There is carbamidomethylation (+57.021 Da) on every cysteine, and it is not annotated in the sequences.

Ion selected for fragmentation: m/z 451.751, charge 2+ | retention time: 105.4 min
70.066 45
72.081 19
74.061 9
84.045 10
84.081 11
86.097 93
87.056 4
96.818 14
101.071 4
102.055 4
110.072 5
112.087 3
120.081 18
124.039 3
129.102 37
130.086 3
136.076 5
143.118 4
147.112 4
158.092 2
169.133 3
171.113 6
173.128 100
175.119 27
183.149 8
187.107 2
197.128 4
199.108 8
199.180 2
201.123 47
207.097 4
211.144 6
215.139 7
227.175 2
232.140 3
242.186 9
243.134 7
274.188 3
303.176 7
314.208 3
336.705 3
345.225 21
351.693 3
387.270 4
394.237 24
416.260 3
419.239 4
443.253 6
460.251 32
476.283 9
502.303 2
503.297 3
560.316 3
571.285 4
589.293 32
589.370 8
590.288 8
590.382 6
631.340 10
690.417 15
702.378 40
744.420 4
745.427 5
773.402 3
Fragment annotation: imm. E-H2O at 84.045, imm. L/I at 86.097, imm. E at 102.055, imm. R-NH3 at 112.087, internal GL-CO at 143.118, y1-NH3 at 158.092, internal GL at 171.113, a2 at 173.128, y1 at 175.119, internal LL-CO at 199.180, b2 at 201.123, internal LE-CO at 215.139, internal LL at 227.175, internal LE at 243.134, b3 at 314.208, y3 at 345.225, y6^2+ at 351.693, b4 at 443.253, y4 at 460.251, y5-H2O at 571.285, y5 at 589.293, y6 at 702.378
Peptide call: SLLEN(deam)GLR [confident, 99%]
Mods: deamidation on N5
Chemical formula: C38H67N11O14
Explained intensity: 57%
Backbone bonds with an ion: 5 of 7
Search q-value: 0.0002
Neutral mass: 901.487 Da
Order not shown by the fragments: S1-L2, G6-L7

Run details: The sample: organism: Synechococcus; treatment: uninfected. Proteins were proteolysed with trypsin. Fragment spectra were generated by HCD and measured on Q Exactive.